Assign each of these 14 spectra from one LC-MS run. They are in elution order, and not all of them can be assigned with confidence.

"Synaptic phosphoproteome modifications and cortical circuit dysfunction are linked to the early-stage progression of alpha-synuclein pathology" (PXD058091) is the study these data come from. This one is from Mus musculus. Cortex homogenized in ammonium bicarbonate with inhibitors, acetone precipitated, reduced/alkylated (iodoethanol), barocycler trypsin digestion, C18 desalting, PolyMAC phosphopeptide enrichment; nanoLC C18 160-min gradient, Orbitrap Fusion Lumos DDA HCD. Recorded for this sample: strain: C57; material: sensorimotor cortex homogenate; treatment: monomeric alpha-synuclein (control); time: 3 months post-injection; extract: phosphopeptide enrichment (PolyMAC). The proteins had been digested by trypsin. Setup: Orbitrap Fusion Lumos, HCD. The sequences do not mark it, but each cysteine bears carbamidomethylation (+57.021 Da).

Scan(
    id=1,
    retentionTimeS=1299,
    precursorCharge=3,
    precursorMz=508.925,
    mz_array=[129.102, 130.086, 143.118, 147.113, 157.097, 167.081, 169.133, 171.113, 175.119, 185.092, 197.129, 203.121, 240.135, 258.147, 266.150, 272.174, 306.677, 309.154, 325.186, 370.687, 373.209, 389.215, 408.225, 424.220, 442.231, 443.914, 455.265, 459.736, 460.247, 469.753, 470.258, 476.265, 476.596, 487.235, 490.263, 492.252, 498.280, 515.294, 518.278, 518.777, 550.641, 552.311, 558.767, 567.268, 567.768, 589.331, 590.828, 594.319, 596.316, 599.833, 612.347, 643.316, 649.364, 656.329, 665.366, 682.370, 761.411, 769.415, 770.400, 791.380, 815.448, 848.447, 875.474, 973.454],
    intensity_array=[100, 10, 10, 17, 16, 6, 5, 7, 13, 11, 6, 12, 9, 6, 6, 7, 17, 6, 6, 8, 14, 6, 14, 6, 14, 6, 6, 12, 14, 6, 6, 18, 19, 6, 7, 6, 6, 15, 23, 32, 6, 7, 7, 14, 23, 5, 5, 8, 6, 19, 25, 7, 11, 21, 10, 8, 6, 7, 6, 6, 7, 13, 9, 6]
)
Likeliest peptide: no reliable match
Some peaks fit a peptide that may have been co-isolated: GLSATVTGGQK, 2+, precursor 509.78. Ions: y1 147.113, b2 171.113, b3 258.147, y4 389.215, y5 490.263, y6 589.331, y8 761.411, y9 848.447

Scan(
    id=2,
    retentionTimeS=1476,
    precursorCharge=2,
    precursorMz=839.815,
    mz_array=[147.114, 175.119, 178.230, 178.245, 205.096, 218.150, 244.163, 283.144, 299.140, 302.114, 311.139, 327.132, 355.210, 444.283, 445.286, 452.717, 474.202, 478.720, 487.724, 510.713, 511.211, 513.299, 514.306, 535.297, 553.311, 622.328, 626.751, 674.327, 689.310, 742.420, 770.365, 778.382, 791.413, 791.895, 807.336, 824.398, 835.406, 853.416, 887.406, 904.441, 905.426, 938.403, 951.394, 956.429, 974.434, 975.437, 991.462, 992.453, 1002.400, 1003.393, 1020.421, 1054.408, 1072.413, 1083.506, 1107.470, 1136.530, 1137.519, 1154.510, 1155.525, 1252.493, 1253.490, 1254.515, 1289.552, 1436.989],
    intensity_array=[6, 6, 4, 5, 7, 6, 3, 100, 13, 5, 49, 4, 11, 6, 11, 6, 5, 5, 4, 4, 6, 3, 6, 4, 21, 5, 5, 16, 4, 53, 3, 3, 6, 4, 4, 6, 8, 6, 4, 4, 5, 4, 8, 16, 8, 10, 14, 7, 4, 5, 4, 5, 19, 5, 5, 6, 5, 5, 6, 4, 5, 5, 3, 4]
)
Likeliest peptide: FYYSS[Phospho]GSSS[Phospho]PTHAK
How sure: 90%
Matched intensity: 39%
Fragment annotation:
y1: 147.114
y2: 218.150
a2: 283.144
b2: 311.139
y3: 355.210
b3: 474.202
y10-H3PO4++: 510.713
y5-H2O: 535.297
y5: 553.311
y6-H3PO4: 622.328
y7: 807.336
y9-H3PO4: 853.416
y9: 951.394
y10-H3PO4: 1020.421

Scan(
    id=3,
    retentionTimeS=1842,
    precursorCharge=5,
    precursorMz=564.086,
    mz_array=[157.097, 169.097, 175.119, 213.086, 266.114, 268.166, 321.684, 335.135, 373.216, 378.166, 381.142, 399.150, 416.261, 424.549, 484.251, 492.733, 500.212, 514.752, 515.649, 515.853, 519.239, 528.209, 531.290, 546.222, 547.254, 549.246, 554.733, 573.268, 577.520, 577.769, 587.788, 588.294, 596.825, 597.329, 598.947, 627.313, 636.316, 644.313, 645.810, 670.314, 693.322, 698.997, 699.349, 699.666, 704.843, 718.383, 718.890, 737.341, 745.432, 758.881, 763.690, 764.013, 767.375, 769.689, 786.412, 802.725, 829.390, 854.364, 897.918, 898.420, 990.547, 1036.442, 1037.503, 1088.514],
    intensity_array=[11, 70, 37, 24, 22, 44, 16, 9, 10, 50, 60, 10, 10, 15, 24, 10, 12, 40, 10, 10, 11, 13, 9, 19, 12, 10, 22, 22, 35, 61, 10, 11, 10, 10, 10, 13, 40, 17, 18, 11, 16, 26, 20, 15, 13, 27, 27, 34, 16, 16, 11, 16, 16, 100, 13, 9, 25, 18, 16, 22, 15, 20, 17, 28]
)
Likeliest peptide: none found

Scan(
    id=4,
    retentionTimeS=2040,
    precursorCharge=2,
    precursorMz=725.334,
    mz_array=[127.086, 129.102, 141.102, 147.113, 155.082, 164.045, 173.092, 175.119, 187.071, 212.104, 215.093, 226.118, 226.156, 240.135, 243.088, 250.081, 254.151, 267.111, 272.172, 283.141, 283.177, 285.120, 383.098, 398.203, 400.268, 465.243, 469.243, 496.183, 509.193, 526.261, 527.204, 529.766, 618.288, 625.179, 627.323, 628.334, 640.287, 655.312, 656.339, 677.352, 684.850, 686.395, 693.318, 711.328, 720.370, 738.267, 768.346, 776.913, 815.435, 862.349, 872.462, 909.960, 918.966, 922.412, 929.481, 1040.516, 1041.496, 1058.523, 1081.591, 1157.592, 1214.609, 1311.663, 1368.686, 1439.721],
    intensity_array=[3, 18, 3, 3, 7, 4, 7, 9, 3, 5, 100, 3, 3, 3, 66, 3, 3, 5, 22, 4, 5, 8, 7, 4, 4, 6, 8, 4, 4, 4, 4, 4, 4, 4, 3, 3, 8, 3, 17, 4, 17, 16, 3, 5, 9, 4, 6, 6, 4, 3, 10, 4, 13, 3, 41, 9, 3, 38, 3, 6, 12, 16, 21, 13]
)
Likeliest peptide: unknown

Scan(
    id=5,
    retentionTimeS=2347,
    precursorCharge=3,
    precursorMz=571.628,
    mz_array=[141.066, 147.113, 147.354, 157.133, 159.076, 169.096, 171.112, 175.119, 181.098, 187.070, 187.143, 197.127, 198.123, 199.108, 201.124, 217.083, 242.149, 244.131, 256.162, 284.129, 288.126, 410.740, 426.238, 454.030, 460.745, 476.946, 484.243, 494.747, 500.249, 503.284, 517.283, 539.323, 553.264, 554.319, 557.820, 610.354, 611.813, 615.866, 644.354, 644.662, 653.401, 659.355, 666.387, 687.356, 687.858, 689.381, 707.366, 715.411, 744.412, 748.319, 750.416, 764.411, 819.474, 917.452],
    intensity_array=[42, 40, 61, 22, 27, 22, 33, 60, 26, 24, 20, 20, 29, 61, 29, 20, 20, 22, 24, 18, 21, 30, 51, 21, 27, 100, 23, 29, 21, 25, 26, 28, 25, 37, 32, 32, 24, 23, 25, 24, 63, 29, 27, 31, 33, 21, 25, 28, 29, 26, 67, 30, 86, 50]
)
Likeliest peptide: unassigned

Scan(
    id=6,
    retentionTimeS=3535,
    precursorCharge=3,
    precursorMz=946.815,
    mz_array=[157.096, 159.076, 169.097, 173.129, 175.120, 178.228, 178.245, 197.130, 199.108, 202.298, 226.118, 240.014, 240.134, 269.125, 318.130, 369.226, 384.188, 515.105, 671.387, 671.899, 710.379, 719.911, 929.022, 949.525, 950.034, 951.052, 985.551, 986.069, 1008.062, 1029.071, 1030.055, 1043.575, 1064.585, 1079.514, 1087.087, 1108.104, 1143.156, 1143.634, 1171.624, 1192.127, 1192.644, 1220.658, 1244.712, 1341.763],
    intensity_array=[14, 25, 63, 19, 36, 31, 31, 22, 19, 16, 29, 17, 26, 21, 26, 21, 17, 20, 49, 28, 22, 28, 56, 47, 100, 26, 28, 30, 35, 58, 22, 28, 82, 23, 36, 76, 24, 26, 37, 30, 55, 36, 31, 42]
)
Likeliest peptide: no reliable match

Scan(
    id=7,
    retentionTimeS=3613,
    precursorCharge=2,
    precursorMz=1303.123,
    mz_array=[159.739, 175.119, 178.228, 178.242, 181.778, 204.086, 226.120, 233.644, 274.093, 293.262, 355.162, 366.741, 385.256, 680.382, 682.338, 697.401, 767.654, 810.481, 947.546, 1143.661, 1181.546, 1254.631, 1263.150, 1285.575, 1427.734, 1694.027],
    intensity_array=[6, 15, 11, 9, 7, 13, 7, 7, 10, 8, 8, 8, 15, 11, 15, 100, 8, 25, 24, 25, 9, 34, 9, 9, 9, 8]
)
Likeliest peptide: SVYGVTDETQSQS[Phospho]PVHIPSQPIR
How sure: 55%
Not ruled out: SVYGVTDETQS[Phospho]QSPVHIPSQPIR (prob. 15%); S[Phospho]VYGVTDETQSQSPVHIPSQPIR (prob. 5%); anything else (prob. 25%)
These differ only in where the modification sits.
Fragment annotation, taking the likeliest candidate:
y1: 175.119
internal QP: 226.120
y3: 385.256
y6-NH3: 680.382
y6: 697.401
y7: 810.481
y8: 947.546
y10: 1143.661

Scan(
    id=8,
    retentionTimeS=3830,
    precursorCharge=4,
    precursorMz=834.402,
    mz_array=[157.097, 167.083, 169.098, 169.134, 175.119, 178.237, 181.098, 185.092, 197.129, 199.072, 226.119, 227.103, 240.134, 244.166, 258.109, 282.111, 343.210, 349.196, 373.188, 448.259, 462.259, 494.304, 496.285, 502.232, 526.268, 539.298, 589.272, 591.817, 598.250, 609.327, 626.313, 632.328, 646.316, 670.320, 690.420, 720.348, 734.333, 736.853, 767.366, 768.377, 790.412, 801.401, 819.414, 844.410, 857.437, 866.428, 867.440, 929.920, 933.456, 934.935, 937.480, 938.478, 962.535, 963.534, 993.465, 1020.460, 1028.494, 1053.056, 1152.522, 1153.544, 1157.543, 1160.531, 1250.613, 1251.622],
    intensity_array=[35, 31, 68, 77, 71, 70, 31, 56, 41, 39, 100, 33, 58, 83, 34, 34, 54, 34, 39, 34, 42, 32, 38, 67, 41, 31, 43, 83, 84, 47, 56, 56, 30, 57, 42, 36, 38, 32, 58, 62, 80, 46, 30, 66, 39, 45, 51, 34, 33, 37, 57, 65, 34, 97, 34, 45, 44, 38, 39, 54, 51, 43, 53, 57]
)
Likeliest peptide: unknown

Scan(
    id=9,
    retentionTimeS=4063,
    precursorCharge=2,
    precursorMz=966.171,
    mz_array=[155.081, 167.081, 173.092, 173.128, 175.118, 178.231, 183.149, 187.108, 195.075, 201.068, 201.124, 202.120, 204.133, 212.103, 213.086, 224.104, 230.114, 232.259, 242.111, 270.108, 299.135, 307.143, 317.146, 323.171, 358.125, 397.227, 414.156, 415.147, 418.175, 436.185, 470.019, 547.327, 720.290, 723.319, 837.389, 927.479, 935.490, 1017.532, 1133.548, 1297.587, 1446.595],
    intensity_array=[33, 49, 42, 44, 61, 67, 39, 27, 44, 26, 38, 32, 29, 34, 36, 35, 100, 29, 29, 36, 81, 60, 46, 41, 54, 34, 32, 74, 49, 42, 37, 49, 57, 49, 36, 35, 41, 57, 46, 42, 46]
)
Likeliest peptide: unidentified

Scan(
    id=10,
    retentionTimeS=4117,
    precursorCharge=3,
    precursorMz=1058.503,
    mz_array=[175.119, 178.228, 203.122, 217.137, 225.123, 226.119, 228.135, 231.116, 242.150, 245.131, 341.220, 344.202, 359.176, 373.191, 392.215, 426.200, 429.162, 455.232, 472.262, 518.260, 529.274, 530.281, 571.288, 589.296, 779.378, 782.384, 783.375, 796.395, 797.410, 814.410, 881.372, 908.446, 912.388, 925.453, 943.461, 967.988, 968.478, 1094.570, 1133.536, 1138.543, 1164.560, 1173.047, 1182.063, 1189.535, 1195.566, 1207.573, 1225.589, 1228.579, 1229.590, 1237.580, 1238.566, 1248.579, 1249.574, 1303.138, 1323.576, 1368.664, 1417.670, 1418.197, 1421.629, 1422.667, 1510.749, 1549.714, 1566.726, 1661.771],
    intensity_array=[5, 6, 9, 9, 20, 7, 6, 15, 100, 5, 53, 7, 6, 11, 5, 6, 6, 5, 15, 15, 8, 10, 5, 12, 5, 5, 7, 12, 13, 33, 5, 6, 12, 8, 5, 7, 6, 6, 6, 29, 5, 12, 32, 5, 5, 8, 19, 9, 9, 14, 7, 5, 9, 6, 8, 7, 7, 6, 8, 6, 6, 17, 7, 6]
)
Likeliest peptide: unknown

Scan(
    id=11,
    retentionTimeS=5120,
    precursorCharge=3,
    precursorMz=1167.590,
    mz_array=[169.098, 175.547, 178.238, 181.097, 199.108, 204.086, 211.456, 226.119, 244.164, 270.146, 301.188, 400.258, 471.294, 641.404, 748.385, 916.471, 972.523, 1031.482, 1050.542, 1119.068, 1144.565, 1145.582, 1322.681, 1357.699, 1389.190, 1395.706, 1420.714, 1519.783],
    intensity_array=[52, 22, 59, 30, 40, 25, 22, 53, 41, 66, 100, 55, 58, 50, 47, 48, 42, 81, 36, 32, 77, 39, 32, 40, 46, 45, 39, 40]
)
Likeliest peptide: unassigned

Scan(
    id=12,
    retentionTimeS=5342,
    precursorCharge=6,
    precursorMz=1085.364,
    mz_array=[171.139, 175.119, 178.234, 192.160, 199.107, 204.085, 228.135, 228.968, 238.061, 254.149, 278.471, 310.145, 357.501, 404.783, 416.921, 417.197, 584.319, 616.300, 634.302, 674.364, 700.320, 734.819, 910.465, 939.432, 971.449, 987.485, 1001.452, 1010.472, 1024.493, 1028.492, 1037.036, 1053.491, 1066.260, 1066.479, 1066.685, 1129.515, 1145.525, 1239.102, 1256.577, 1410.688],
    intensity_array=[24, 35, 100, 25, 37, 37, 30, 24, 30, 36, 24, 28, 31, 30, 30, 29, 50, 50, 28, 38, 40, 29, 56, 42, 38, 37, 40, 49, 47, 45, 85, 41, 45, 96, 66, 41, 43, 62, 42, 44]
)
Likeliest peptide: unknown

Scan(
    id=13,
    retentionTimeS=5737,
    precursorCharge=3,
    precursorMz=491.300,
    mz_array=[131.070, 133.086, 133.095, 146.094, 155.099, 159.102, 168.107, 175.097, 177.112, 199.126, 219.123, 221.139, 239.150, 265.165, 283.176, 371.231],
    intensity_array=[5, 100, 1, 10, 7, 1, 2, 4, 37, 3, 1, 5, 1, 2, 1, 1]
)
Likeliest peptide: not identified

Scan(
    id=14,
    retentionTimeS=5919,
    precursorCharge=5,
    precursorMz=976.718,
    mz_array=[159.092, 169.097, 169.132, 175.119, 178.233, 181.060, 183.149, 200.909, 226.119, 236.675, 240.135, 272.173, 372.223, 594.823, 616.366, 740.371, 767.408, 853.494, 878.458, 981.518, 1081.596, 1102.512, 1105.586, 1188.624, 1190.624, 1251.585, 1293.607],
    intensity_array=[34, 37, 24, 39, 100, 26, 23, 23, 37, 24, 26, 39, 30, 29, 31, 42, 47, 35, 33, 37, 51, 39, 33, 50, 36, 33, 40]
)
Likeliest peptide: unidentified